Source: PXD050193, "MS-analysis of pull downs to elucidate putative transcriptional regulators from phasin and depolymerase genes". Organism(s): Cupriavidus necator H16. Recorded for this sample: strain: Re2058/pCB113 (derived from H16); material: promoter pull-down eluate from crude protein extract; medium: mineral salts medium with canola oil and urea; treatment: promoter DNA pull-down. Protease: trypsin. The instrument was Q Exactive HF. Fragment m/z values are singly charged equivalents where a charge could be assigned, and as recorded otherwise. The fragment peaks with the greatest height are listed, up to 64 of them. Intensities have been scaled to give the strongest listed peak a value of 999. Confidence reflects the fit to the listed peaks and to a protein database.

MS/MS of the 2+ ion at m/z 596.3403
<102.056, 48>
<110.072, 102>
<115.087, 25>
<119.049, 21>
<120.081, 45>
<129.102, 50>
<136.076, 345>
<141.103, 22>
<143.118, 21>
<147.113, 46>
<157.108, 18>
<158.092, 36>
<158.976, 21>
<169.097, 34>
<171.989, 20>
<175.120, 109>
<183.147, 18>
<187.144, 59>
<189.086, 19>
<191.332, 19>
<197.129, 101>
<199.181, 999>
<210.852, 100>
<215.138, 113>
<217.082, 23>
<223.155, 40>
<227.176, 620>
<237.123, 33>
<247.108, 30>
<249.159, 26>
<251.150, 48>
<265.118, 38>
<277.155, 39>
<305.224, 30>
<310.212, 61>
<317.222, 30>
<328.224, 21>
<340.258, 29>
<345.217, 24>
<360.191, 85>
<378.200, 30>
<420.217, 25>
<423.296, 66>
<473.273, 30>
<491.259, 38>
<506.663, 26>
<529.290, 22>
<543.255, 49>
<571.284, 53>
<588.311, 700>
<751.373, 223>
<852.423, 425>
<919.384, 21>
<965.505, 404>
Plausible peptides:
* LIITYPASTGR, firm
Precursor mass error: +0.1 ppm
Explained intensity: 83%
Cleavages seen: 7 of 10
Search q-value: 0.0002
Protein's organism: Cupriavidus necator
Labelled peaks:
  199.181 a2
  588.311 y6
  227.176 b2
  852.423 y8
  965.505 y9
  136.076 immonium Y
  751.373 y7
  215.138 int(IT)
  175.120 y1
  197.129 int(IT-H2O)
  360.191 int(ITY-H2O)
  423.296 b4-H2O
  310.212 int(IIT-H2O)
  187.144 int(IT-CO)
  571.284 y6-NH3
  491.259 y5
  265.118 int(TY)
  158.092 y1-NH3
  169.097 int(PA)
  237.123 y5-H2O 2+
  247.108 int(TY-H2O)
  378.200 int(ITY)
  340.258 b3
  420.217 y4
  141.103 int(PA-CO)
  328.224 int(IIT)
  189.086 int(ST)
  157.108 y1-H2O